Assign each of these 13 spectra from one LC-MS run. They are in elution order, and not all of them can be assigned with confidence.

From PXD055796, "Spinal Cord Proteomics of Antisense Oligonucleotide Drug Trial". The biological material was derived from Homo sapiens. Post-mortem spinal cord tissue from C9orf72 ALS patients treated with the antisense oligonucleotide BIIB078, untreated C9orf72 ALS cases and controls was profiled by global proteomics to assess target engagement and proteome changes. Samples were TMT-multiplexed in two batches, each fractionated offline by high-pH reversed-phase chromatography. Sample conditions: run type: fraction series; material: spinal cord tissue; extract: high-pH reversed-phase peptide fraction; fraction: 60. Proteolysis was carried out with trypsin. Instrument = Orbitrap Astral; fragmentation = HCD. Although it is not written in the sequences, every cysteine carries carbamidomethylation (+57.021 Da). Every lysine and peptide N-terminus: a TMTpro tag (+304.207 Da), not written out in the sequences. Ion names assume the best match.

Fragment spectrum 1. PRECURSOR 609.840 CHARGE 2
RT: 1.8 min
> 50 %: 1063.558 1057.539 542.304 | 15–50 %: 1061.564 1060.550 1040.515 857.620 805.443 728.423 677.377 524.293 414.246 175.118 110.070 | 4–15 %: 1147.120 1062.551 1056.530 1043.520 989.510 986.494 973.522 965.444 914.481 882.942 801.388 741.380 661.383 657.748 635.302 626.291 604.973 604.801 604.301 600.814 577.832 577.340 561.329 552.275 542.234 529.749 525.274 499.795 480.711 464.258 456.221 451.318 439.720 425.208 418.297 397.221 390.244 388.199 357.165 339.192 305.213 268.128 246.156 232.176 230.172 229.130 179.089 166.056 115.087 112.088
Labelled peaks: 175.12 y1 +R | 246.16 y2 +A | 414.25 y4 +PA | 542.30 y5 +Q | 801.39 y8 +SGD | 418.30 b1 +L | 677.38 b4 +SGD | 805.44 b5 +Q | 973.52 b7 +PA | 229.13 y2-17 | 397.22 y4-17 | 525.27 y5-17 | 112.09 immonium R-17 | 305.21 intact tag
Call: LSGDQPAAR (near certain, 98%)
Mods: only the fixed ones
Explained intensity: 37%
From protein: Treacle protein (TCOF1, Q13428)
Residues the ladder does not order: S2-D4, P6-A7

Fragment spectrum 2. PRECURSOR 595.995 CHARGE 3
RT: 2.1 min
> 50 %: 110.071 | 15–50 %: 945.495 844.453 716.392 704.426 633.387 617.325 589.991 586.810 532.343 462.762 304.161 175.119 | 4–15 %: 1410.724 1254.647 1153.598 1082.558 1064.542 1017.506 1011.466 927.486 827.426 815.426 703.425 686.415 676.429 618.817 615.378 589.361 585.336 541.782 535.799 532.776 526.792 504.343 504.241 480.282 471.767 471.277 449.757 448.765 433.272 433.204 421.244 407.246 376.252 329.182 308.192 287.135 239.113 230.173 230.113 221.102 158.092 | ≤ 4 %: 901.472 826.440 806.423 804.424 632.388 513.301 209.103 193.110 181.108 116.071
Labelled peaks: 175.12 y1 +R | 304.16 y2 +E | 433.20 y3 +E | 504.24 y4 +A | 617.33 y5 +L | 716.39 y6 +V | 844.45 y7 +Q | 945.50 y8 +T | 1082.56 y9 +H | 541.78 y9^2+ | 1153.60 y10 +A | 1254.65 y11 +T | 1410.72 y13 +GV | 376.25 b1 +A | 433.27 b2 +G | 532.34 b3 +V | 633.39 b4 +T | 704.43 b5 +A | 421.24 b6^2+ +H | 471.77 b7^2+ +T | 535.80 b8^2+ +Q | 585.34 b9^2+ +V | 158.09 y1-17 | 287.14 y2-17 | 826.44 y7-18 | 827.43 y7-17 | 927.49 y8-18 | 1064.54 y9-18 | 532.78 y9-18^2+ | 618.82 y11-18^2+ | 615.38 b4-18 | 686.42 b5-18 | 462.76 b7-18^2+ | 526.79 b8-18^2+ | 504.34 a3 | 676.43 a5 | 589.99 precursor-18^3+ | 181.11 AH-28 internal | 209.10 AH internal | 221.10 HT-18 internal | 230.11 TQ internal | 239.11 HT internal | 329.18 TQV internal | 110.07 immonium H
Call: AGVTAHTQVLAEER (near certain, 99%)
Mods: only the fixed ones
Explained intensity: 85%
From protein: Semaphorin-3B (SEMA3B, Q13214)
Residues the ladder does not order: none

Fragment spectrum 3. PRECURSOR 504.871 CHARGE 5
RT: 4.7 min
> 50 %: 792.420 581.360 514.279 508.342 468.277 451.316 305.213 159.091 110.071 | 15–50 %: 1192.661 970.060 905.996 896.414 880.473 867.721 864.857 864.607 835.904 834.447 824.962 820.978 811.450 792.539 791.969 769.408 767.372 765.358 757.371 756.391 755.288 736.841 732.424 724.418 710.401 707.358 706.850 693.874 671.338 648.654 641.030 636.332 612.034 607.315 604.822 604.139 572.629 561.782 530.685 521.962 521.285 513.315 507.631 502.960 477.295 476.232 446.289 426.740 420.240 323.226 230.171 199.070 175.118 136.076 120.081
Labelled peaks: 451.32 y1 +K | 508.34 y2 +G | 724.42 y4 +SE | 420.24 b1 +D | 521.29 b2 +T | 514.28 b6^2+ | 671.34 b9^2+ +QGE | 706.85 b10^2+ +A | 756.39 b11^2+ +V | 110.07 immonium H | 159.09 immonium W | 305.21 intact tag | 707.36 b10^2+ isotope
Call: DTIQHQQGEAVWVSEGK (near certain, 99%)
Mods: only the fixed ones
Explained intensity: 31%
From protein: Tight junction protein 2 (TJP2, Q9UDY2)
Residues the ladder does not order: I3-Q6, Q7-E9, W12-V13, S14-E15

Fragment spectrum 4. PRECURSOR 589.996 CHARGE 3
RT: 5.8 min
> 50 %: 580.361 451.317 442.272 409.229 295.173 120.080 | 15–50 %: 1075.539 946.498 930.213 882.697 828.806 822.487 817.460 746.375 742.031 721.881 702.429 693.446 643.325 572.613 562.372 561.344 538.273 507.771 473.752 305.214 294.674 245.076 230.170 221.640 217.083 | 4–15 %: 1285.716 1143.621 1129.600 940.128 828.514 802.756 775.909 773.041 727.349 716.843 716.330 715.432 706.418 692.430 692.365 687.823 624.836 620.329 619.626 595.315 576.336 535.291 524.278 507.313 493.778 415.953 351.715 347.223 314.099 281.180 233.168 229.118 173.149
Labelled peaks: 451.32 y1 +K | 580.36 y2 +E | 693.45 y3 +L | 347.22 y3^2+ | 822.49 y4 +E | 442.27 b1 +H | 221.64 b1^2+ | 295.17 b2^2+ +F | 702.43 b3 +I | 351.72 b3^2+ | 817.46 b4 +D | 409.23 b4^2+ | 946.50 b5 +E | 473.75 b5^2+ | 1075.54 b6 +E | 538.27 b6^2+ | 561.34 a2 | 217.08 DE-28 internal | 229.12 ID internal | 245.08 DE internal | 120.08 immonium F | 305.21 intact tag
Call: HFIDEELEK (near certain, 99%)
Mods: only the fixed ones
Explained intensity: 60%
From protein: Histone-lysine N-methyltransferase SETDB1 (SETDB1, Q15047)
Residues the ladder does not order: none

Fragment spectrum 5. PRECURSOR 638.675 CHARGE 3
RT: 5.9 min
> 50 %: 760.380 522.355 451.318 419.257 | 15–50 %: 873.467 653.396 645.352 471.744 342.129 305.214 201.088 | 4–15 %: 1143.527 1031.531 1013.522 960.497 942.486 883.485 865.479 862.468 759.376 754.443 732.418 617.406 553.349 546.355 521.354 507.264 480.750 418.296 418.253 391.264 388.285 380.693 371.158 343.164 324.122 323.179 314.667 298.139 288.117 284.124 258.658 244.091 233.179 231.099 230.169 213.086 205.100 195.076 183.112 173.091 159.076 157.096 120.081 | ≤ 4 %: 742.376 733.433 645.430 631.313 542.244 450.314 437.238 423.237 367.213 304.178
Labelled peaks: 451.32 y1 +K | 522.36 y2 +A | 653.40 y3 +M | 754.44 y4 +T | 883.49 y5 +E | 419.26 b1 +N | 645.35 b3 +PE | 760.38 b4 +D | 873.47 b5 +L | 960.50 b6 +S | 1031.53 b7 +A | 865.48 y5-18 | 742.38 b4-18 | 942.49 b6-18 | 1013.52 b7-18 | 391.26 a1 | 159.08 SA internal | 173.09 AE-28 internal | 201.09 AE internal | 213.09 ET-18 internal | 231.10 ET internal | 288.12 SAE internal | 342.13 PED internal | 542.24 PEDLS internal | 305.21 intact tag
Call: NPEDLSAETMAK (near certain, 99%)
Mods: only the fixed ones
Explained intensity: 67%
From protein: Protein phosphatase methylesterase 1 (PPME1, Q9Y570)
Residues the ladder does not order: P2-E3

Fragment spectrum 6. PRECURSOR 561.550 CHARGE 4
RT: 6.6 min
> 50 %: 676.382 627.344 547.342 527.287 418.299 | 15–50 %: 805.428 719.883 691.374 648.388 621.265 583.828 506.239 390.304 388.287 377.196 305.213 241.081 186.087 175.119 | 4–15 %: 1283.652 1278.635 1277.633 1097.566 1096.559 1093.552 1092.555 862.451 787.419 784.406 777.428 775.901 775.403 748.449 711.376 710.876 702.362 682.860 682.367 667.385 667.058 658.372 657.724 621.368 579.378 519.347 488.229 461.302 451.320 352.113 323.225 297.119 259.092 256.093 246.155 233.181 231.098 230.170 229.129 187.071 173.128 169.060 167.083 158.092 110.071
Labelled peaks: 175.12 y1 +R | 246.16 y2 +A | 377.20 y3 +M | 506.24 y4 +E | 621.27 y5 +D | 527.29 y6^2+ +K | 583.83 y7^2+ +L | 627.34 y8^2+ +S | 691.37 y9^2+ +Q | 719.88 y10^2+ +G | 784.41 y11^2+ +E | 418.30 b1 +L | 547.34 b2 +E | 676.38 b3 +E | 805.43 b4 +E | 862.45 b5 +G | 158.09 y1-17 | 229.13 y2-17 | 488.23 y4-18 | 682.37 y9-18^2+ | 682.86 y9-17^2+ | 710.88 y10-18^2+ | 711.38 y10-17^2+ | 775.40 y11-18^2+ | 658.37 b3-18 | 787.42 b4-18 | 390.30 a1 | 519.35 a2 | 648.39 a3 | 777.43 a4 | 169.06 EG-18 internal | 186.09 GQ internal | 187.07 EG internal | 231.10 EE-28 internal | 241.08 EE-18 internal | 259.09 EE internal | 748.45 SLKD internal | 305.21 intact tag | 775.90 y11-18^2+ isotope
Call: LEEEGQSLKDEMAR (near certain, 99%)
Mods: only the fixed ones
Explained intensity: 81%
From protein: Glial fibrillary acidic protein (GFAP, P14136)
Residues the ladder does not order: none

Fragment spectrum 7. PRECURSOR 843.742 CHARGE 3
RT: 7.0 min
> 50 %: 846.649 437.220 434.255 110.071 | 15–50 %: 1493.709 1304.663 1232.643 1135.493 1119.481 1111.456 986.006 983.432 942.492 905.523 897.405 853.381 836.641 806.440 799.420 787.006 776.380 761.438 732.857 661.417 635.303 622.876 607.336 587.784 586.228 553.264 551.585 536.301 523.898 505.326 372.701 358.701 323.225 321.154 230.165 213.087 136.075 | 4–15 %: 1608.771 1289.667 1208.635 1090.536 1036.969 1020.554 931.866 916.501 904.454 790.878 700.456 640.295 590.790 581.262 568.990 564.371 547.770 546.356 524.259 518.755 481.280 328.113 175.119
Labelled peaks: 175.12 y1 +R | 905.52 y8 | 1020.55 y9 +D | 1232.64 y11 +PD | 1493.71 y14 +SSS | 536.30 b3 +SGS | 607.34 b4 +A | 372.70 b5^2+ +H | 437.22 b6^2+ +E | 518.76 b7^2+ +Y | 553.26 b8-18^2+ | 640.30 b10-18^2+ | 328.11 PDD internal | 110.07 immonium H | 136.08 immonium Y
Call: SGSAHEYSSSPDDAIFQSLAR (very likely, 90%)
Mods: only the fixed ones
Explained intensity: 33%
From protein: Carboxypeptidase E (CPE, P16870)
Residues the ladder does not order: S1-S3, P11-D12, A14-A20

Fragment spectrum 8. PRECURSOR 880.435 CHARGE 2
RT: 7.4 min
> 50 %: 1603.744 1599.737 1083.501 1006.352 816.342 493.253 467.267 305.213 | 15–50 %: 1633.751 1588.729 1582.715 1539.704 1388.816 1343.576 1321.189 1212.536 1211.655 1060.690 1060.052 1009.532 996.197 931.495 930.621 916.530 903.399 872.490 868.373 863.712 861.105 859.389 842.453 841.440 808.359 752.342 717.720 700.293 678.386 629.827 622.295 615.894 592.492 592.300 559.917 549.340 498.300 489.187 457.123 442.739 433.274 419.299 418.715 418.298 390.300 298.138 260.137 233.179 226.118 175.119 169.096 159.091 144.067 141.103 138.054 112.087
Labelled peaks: 175.12 y1 +R | 493.25 y4 +NGF | 622.30 y5 +E | 418.30 b1 +L | 549.34 b2 +M | 678.39 b3 +E | 841.44 b4 +Y | 1009.53 b6 +PA | 390.30 a1 | 112.09 immonium R-17 | 305.21 intact tag
Call: LMEYPAEENGFR (very likely, 90%)
Mods: only the fixed ones
Explained intensity: 19%
From protein: Autophagy protein 5 (ATG5, Q9H1Y0)
Residues the ladder does not order: P5-A6, N9-F11

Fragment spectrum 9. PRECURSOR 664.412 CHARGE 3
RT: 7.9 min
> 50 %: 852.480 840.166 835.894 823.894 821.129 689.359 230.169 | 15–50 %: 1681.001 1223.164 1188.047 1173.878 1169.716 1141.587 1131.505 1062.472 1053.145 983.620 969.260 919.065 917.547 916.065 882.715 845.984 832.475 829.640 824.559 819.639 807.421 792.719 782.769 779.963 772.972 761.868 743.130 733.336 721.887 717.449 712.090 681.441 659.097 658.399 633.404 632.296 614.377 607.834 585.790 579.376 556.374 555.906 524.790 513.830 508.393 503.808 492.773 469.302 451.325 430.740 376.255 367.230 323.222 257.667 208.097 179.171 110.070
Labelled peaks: 451.33 y1 +K | 579.38 y2 +Q | 852.48 y4 +WS | 772.97 y7^2+ +FKI | 376.26 b1 +A | 513.83 b4^2+ +AFK | 658.40 precursor-18^3+
Call: AAFKIWSQK (very likely, 90%)
Mods: only the fixed ones
Explained intensity: 10%
From protein: 4-trimethylaminobutyraldehyde dehydrogenase (ALDH9A1, P49189)
Residues the ladder does not order: F3-K4, W6-S7

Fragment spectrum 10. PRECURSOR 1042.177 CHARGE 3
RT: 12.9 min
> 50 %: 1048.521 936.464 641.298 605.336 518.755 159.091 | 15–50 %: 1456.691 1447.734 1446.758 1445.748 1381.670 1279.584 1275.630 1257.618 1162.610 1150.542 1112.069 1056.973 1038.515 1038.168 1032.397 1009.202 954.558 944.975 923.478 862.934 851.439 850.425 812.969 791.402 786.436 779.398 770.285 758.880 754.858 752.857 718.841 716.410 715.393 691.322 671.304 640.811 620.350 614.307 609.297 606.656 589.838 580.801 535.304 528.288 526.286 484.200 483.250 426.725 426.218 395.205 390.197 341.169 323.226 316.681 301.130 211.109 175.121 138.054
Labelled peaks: 175.12 y1 +R | 395.21 y3 +GY | 605.34 y5 +PL | 791.40 y7 +GE | 580.80 y11^2+ | 1275.63 y12 +D | 1445.75 y14 +GL | 923.48 y18^2+ | 535.30 b2 +TE | 779.40 b4 +PM[+15.9949] | 850.43 b5 +A | 1150.54 b7 +WN | 1279.58 b8 +E | 1257.62 y12-18 | 715.39 b4-64 | 159.09 immonium W | 1446.76 y14 isotope
Call: TEPM[+15.9949]AWNETADLGLDIGAQGEPLGYR (very likely, 90%)
Mods: oxidation on M4
Explained intensity: 30%
From protein: Catenin beta-1 (CTNNB1, P35222)
Residues the ladder does not order: T1-E2, P3-M4, W6-N7, T9-L12, G13-L14, I16-Q19, G20-E21, P22-L23, G24-Y25

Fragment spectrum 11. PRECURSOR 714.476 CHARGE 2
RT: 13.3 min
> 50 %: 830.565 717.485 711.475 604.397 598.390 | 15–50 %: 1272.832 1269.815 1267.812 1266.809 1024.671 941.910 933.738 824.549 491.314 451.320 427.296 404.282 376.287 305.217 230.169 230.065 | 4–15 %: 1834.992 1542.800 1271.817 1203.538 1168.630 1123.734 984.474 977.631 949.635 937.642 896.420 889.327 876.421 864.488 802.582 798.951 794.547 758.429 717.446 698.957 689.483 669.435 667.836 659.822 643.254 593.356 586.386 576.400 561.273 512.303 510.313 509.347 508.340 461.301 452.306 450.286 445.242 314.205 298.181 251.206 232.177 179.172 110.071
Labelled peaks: 451.32 y1 +K | 598.39 y2 +F | 711.48 y3 +L | 824.55 y4 +L | 937.64 y5 +I | 1024.67 y6 +S | 404.28 b1 +V | 491.31 b2 +S | 604.40 b3 +I | 717.49 b4 +L | 830.57 b5 +L | 977.63 b6 +F | 586.39 b3-18 | 376.29 a1 | 576.40 a3 | 689.48 a4 | 949.64 a6 | 314.21 SIL internal
Call: VSILLFK (toss-up, 50%) / VSLLIFK (toss-up, 50%)
Leucine and isoleucine cannot be told apart here.

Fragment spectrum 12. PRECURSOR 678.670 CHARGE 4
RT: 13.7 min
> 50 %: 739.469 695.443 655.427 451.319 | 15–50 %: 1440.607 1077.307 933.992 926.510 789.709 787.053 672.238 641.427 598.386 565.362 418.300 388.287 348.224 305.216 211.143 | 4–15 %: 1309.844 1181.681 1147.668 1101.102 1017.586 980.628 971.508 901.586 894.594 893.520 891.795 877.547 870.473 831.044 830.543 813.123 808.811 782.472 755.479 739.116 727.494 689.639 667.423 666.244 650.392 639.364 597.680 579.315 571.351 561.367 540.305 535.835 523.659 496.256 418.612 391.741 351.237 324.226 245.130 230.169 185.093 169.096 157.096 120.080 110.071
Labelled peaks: 451.32 y1 +K | 598.39 y2 +F | 695.44 y3 +P | 348.22 y3^2+ | 782.47 y4 +S | 391.74 y4^2+ | 418.30 b1 +I | 565.36 b2 +F | 877.55 b5 +LAQ | 1309.84 b6 +K | 655.43 b6^2+ | 739.47 b8^2+ +PA | 157.10 SP-28 internal | 169.10 PA internal | 185.09 SP internal | 211.14 PL internal | 245.13 PF internal | 324.23 PLL internal | 540.31 PLLES internal | 561.37 QK internal | 120.08 immonium F | 305.22 intact tag
Call: IFLAQKPAPLLESPFK (near certain, 99%)
Mods: only the fixed ones
Explained intensity: 53%
From protein: AP-3 complex subunit beta-1 (AP3B1, O00203)
Residues the ladder does not order: L3-Q5, P7-A8, P9-E12

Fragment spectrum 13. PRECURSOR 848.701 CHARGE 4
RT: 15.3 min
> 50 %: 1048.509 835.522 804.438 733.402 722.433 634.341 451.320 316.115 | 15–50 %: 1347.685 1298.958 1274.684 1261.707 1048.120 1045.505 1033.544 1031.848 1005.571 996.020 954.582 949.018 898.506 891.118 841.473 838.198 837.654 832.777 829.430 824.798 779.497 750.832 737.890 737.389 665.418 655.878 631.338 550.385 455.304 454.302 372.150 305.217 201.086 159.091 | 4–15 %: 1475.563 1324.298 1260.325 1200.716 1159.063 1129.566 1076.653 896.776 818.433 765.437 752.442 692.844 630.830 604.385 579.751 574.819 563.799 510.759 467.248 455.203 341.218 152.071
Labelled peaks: 451.32 y1 +K | 550.39 y2 +V | 665.42 y3 +D | 722.43 y4 +G | 835.52 y5 +I | 1076.65 y7 +LQ | 634.34 b3 +EEA | 733.40 b4 +V | 804.44 b5 +A | 1048.51 b7 +ED | 765.44 y12-17^2+ | 1129.57 b8-18 | 316.12 AED internal | 341.22 VLQ internal | 372.15 QDGA internal | 454.30 VLQI internal | 159.09 immonium W
Call: EEAVAEDVLNVDAWQDGAVLQIGDVK (very likely, 90%)
Mods: only the fixed ones
Explained intensity: 46%
From protein: 2',5'-phosphodiesterase 12 (PDE12, Q6L8Q7)
Residues the ladder does not order: E1-A3, E6-D7, V8-V19, L20-Q21